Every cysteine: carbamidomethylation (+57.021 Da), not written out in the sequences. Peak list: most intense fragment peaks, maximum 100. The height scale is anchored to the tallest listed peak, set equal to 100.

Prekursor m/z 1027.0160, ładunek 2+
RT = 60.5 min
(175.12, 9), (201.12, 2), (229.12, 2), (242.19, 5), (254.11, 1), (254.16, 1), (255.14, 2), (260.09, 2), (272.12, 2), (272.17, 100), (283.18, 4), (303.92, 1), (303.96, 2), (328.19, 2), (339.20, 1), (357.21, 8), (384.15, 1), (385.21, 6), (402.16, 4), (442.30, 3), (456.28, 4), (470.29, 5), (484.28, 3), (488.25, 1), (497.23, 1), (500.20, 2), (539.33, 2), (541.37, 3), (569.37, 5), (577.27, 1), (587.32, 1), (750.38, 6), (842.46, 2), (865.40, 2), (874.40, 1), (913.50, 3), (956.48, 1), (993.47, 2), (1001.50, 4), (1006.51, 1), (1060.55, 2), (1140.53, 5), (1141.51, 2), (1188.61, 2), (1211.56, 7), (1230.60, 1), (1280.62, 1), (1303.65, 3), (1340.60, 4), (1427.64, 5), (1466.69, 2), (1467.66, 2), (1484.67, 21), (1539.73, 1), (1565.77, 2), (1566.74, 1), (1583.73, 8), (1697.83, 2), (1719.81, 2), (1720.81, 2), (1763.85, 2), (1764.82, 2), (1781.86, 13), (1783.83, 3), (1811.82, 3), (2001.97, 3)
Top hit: LKDIVGSEAFQDYVTDPR
Conf.: 0.99
Alternatives: none close
Modified residues: none
Calculated mass: 2052.0164 Da
Intensity explained: 83%
Bond coverage: 15 of 17
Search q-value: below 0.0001
Protein: Ryanodine receptor 1 (Ryr1, E9PZQ0)
Species: Mus musculus
What each peak is: y2 at 272.17, y13 at 1484.67, b16 at 1781.86, y1 at 175.12, y14 at 1583.73, b3 at 357.21, y10 at 1211.56, internal-DIVG at 385.21, y6 at 750.38, b5 at 569.37, y9 at 1140.53, b2 at 242.19, b4 at 470.29, y12 at 1427.64, internal-KDIV at 456.28, y11 at 1340.60, a5 at 541.37, y16 at 1811.82, a4 at 442.30, b12 at 1303.65, b9 at 913.50, b10 at 1060.55, y2-NH3 at 255.14, b16-NH3 at 1764.82, y8 at 993.47, y7 at 865.40, internal-DI at 229.12, internal-DIV at 328.19, b11 at 1188.61, internal-VT at 201.12, b13 at 1466.69, b14 at 1565.77, y13-NH3 at 1467.66, b8 at 842.46, b16-H2O at 1763.85, y4 at 488.25, y5 at 587.32, y2-H2O at 254.16, b3-H2O at 339.20

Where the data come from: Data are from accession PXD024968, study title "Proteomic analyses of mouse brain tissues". Source species: Mus musculus. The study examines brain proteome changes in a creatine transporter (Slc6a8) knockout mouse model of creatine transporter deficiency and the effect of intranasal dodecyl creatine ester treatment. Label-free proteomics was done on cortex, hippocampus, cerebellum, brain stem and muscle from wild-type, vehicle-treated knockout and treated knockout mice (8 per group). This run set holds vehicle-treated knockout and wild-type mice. enzyme=trypsin. The instrument was Q Exactive HF, and the fragmentation method was HCD.